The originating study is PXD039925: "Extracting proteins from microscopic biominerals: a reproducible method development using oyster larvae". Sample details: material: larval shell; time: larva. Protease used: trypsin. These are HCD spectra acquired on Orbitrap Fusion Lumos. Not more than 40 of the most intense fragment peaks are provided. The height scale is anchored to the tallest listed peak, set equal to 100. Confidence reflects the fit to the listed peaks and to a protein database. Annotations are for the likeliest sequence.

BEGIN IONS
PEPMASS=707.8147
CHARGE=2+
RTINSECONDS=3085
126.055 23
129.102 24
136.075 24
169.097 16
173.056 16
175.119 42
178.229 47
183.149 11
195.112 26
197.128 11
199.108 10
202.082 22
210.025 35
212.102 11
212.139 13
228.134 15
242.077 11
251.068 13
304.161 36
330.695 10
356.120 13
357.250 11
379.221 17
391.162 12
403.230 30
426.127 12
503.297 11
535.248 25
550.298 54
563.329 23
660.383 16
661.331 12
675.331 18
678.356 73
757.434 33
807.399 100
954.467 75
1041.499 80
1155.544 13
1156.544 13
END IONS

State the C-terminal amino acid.
Arginine [R].

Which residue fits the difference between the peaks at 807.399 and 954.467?
The two peaks differ by 147.068; this matches phenylalanine (F), residue mass 147.068.

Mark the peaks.
175.119	y(1) +R
304.161	y(2) +E
403.230	y(3) +V
550.298	y(4) +F
678.356	y(5) +Q
807.399	y(6) +E
954.467	y(7) +F
1041.499	y(8) +S
1155.544	y(9) +N
173.056	b(2) +GD
661.331	y(5)-NH3
242.077	b(3)-H2O
356.120	b(4)-H2O
202.082	int(SN)
1156.544	y(9) M+1

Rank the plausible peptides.
  GDSNSFEQFVER (prob. 99%)